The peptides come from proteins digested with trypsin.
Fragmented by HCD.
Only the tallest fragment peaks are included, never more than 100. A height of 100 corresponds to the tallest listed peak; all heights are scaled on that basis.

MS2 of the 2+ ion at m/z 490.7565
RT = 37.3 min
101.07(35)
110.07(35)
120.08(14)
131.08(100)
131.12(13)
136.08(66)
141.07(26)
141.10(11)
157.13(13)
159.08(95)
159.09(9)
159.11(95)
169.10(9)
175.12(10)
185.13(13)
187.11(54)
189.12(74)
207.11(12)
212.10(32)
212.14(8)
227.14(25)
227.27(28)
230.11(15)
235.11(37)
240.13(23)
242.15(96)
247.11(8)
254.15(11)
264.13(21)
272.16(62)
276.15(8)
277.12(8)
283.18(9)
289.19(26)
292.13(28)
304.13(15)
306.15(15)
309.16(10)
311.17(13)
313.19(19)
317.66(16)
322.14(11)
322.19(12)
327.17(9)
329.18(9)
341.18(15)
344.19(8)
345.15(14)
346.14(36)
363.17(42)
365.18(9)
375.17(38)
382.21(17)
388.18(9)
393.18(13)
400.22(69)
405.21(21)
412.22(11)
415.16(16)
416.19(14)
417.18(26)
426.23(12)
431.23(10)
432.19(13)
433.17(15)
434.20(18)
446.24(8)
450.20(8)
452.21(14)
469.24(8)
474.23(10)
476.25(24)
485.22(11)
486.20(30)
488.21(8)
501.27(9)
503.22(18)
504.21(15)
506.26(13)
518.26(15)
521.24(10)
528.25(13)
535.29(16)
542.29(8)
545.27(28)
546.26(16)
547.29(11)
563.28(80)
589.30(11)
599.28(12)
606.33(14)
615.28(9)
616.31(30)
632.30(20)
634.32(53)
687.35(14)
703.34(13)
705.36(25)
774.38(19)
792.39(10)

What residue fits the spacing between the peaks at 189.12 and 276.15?
Here the gap is 87.03, a match for serine (S) with its residue mass of 87.03.

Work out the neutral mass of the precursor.
979.498 Da, calculated as (m/z − 1.00728) × 2.

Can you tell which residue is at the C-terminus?
Alanine [A].

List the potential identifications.
SALQYAASVA
Match confidence: 99%

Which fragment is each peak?
101.07 -> imm Q; 131.08 -> a2; 136.08 -> imm Y; 141.07 -> b2-H2O; 159.08 -> b2; 189.12 -> y2; 212.10 -> int AAS-H2O; 230.11 -> int AAS; 254.15 -> b3-H2O; 272.16 -> b3; 276.15 -> y3; 306.15 -> int YAA; 313.19 -> int ALQ; 329.18 -> y4-H2O; 363.17 -> int QYA; 382.21 -> b4-H2O; 393.18 -> int YAAS; 400.22 -> b4; 405.21 -> int LQY; 434.20 -> int QYAA; 476.25 -> int ALQY; 535.29 -> a5; 545.27 -> b5-H2O; 546.26 -> b5-NH3; 563.28 -> b5; 606.33 -> a6; 616.31 -> b6-H2O; 634.32 -> b6; 687.35 -> b7-H2O; 705.36 -> b7; 774.38 -> b8-H2O; 792.39 -> b8

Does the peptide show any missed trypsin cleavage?
No missed cleavages.

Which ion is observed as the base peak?
m/z 131.08 is assigned as a2, that is, the first 2 residues (SA), charge 1+, minus CO.

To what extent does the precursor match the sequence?
Compared with the calculated m/z (490.7560), the error amounts to +1.0 ppm.

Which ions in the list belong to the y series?
y2 and y3.